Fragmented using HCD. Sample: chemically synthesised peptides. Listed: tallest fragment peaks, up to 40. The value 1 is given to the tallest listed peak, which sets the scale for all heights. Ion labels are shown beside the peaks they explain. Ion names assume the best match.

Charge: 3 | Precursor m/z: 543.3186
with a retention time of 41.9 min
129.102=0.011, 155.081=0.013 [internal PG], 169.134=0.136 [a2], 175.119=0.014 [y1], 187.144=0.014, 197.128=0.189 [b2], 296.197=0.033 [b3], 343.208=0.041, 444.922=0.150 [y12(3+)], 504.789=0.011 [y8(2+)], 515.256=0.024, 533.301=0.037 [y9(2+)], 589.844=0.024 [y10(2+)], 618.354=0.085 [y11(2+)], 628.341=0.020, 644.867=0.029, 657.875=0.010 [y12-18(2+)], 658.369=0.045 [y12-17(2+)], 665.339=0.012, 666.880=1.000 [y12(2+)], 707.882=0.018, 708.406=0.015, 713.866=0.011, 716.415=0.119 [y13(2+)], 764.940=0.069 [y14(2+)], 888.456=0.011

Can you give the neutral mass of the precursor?
A neutral mass of 1626.934 Da follows from (m/z − 1.00728) × 3.

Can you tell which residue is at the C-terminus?
Arginine [R].

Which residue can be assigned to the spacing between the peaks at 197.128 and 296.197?
A gap of 99.069 fits valine (V), residue mass 99.068.

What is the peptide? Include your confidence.
VPVPGLGPWPRVTPR 99%
Probable co-eluting peptide: TLGRFPDTLLGDPAR (3+), giving 343.21 (y3) | 515.26 (y5) | 628.34 (y6) | 888.46 (b8)